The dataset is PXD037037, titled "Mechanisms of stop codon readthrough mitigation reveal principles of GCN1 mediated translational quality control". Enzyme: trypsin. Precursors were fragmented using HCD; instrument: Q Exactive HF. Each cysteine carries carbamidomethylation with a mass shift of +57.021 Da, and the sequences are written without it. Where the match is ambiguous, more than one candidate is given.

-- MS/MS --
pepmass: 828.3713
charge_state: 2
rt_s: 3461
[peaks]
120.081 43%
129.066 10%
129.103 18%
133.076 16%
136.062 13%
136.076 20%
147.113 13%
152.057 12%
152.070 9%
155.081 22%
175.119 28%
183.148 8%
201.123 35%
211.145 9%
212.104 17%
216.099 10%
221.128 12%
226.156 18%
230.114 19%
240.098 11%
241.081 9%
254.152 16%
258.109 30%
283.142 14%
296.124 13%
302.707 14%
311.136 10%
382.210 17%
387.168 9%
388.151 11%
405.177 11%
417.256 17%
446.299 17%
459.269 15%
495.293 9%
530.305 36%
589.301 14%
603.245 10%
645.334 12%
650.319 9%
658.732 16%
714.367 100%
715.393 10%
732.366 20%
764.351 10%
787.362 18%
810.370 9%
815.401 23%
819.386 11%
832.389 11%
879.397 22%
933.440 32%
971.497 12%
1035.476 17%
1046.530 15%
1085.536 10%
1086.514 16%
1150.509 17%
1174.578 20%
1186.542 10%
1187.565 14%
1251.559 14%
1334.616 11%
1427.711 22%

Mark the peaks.
175.119 -> y1 +R | 459.269 -> y4 +GVQ | 530.305 -> y5 +A | 645.334 -> y6 +D | 732.366 -> y7 +S | 879.397 -> y8 +M[Oxidation] | 1035.476 -> y10 +GV | 1150.509 -> y11 +N[Deamidated] | 1251.559 -> y12 +T | 764.351 -> y14(2+) +EF | 258.109 -> b2 +QE | 405.177 -> b3 +F | 815.401 -> y8-CH4SO | 971.497 -> y10-CH4SO | 1086.514 -> y11-CH4SO | 1187.565 -> y12-CH4SO | 240.098 -> b2-H2O | 241.081 -> b2-NH3 | 387.168 -> b3-H2O | 388.151 -> b3-NH3 | 603.245 -> b5-H2O | 230.114 -> a2 | 129.066 -> int(AG) | 120.081 -> Imm-F

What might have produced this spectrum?
QEFTN[Deamidated]GVM[Oxidation]SDAGVQR (very high)